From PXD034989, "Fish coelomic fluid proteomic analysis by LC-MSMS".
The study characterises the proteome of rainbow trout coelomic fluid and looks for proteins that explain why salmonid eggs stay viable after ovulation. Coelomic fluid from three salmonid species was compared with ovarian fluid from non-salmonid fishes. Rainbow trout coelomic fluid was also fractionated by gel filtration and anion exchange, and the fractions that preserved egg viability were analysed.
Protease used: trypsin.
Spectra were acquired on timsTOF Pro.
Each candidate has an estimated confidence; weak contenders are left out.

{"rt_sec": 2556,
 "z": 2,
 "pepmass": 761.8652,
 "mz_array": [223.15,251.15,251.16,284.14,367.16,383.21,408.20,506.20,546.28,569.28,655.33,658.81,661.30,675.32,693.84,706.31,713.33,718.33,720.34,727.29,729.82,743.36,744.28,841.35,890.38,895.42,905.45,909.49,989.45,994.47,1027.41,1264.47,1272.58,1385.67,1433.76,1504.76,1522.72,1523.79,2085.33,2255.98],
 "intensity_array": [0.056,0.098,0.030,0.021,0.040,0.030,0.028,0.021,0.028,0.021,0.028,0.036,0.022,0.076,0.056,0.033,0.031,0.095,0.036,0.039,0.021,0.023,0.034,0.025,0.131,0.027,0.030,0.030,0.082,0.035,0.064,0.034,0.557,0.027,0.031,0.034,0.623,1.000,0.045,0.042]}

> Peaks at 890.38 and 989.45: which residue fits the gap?
Taking the difference yields 99.07, in agreement with valine (V), residue mass 99.07.

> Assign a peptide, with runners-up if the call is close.
  HLPWVGDGDNADVK - 99%

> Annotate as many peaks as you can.
251.15 [b2] | 383.21 [internal-PWV] | 546.28 [y5] | 718.33 [y7] | 890.38 [y9] | 989.45 [y10] | 1272.58 [y12] | 1385.67 [y13] | 1522.72 [precursor]

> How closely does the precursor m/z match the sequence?
-3.5 ppm, based on a calculated m/z of 761.8679.